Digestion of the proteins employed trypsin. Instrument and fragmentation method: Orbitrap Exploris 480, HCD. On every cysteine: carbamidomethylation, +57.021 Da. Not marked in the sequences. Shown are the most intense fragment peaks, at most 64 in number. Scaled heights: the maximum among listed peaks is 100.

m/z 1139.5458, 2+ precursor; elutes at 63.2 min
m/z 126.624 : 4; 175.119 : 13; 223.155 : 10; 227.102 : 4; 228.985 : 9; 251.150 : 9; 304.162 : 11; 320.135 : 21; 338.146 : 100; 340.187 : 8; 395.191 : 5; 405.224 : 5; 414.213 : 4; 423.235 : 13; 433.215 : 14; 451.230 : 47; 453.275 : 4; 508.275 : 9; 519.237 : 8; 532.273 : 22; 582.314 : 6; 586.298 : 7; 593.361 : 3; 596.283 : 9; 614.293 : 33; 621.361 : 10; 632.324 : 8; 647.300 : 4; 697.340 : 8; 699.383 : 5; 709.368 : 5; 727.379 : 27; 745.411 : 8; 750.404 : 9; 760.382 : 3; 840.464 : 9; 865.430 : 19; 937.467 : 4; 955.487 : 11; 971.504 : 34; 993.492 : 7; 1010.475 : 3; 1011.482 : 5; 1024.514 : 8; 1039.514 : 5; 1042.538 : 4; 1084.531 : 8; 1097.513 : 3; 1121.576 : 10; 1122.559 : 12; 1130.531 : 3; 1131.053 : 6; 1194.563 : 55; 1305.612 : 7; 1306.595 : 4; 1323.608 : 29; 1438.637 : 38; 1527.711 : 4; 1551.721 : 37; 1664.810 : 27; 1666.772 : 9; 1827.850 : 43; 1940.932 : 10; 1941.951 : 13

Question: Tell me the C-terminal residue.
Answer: The residue is arginine (R).

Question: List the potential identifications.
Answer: EAHIYLLDEPSSYLDVEER
Probability: 99%

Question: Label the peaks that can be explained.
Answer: 175.119 -> y1, 223.155 -> internal-HI-CO, 227.102 -> internal-EP, 251.150 -> internal-HI, 304.162 -> y2, 320.135 -> b3-H2O, 338.146 -> b3, 414.213 -> internal-HIY, 423.235 -> a4, 433.215 -> b4-H2O, 451.230 -> b4, 532.273 -> y4, 586.298 -> a5, 596.283 -> b5-H2O, 614.293 -> b5, 647.300 -> y5, 699.383 -> a6, 709.368 -> b6-H2O, 727.379 -> b6, 760.382 -> y6, 840.464 -> b7, 955.487 -> b8, 1010.475 -> y8, 1039.514 -> y17^2, 1084.531 -> b9, 1097.513 -> y9, 1130.531 -> p-H2O^2, 1194.563 -> y10, 1323.608 -> y11, 1438.637 -> y12, 1551.721 -> y13, 1664.810 -> y14, 1827.850 -> y15, 1940.932 -> y16, 1941.951 -> y16 isotope

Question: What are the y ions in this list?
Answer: y1, y2, y4, y5, y6, y8, y9, y10, y11, y12, y13, y14, y15, y16 and y17.

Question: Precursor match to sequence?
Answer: Computed m/z 1139.5473, giving -1.3 ppm error.